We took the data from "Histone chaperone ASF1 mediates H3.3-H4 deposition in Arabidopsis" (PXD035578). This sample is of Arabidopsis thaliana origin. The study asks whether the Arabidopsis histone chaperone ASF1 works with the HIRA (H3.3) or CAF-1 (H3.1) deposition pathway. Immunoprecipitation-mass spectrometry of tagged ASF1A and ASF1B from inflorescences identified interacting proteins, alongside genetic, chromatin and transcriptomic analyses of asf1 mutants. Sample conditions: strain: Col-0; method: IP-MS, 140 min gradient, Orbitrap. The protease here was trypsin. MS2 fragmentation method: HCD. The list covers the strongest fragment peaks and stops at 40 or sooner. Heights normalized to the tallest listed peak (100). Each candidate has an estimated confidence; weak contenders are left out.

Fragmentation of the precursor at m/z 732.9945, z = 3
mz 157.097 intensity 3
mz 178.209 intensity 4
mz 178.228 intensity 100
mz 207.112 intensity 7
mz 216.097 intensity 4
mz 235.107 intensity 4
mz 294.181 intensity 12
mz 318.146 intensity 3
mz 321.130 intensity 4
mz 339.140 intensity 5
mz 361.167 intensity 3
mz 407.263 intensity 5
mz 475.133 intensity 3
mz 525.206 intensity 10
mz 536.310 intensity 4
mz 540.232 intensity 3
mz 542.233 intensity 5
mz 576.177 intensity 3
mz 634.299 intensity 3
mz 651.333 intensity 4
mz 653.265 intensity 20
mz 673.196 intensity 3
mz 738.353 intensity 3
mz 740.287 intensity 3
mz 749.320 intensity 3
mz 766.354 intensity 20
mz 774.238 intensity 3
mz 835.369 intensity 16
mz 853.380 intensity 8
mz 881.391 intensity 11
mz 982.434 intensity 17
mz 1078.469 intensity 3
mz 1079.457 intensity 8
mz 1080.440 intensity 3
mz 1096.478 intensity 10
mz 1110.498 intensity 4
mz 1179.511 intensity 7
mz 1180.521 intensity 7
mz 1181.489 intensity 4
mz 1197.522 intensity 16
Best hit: SNHGEQLSFTNTDDDEIFK (99%)
Modifications: none
Bonds covered: 13 of 18
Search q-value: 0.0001
Measured neutral mass: 2195.962 Da
Residues whose order the peaks leave open: S1-H3, G4-E5, F18-K19
Assignments:
y2	294.181
y3	407.263
y4	536.310
y5	651.333
y7	881.391
y8	982.434
y9	1096.478
y10	1197.522
b3	339.140
b5	525.206
b6	653.265
b7	766.354
b8	853.380
y5-NH3	634.299
y9-H2O	1078.469
y9-NH3	1079.457
y9-NH3(2+)	540.232
y10-H2O	1179.511
y10-NH3	1180.521
b3-H2O	321.130
b7-NH3	749.320
b8-H2O	835.369
a7	738.353
int. SF-CO	207.112
int. TN	216.097
int. SF	235.107
int. DDDE	475.133